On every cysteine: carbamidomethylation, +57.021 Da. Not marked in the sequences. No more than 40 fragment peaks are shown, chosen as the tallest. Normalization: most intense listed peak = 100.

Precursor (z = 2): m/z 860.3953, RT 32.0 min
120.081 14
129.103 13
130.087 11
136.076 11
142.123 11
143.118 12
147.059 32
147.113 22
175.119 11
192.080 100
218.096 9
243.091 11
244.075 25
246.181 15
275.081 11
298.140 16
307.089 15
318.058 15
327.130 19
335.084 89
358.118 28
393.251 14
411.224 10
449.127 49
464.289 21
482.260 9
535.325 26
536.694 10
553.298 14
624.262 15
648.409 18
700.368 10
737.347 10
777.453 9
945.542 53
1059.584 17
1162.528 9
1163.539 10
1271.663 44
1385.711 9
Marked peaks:
immonium F 120.081
y1-H2O+ 129.103
y1-NH3+ 130.087
a1+ 147.059
y1+ 147.113
y2+ 246.181
CN internal 275.081
PAE internal 298.140
a2+ 307.089
NPD internal 327.130
b2+ 335.084
y3+ 393.251
PAEI internal 411.224
b3+ 449.127
y4+ 464.289
PAEIA internal 482.260
y5+ 535.325
PAEIAA internal 553.298
PDNPAE internal 624.262
y6+ 648.409
y7+ 777.453
y9+ 945.542
y10+ 1059.584
y12+ 1271.663
y13+ 1385.711
Interpretation: [Carbamyl]-MCNPDNPAEIAAFVK [leaning, 80%]

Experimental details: The sample derives from Methylomonas sp. Conditions of this sample: strain: DH-1; material: cells; medium: nitrate mineral salts medium with 20% methane. Protease used: trypsin. Acquired on Q Exactive Plus with HCD.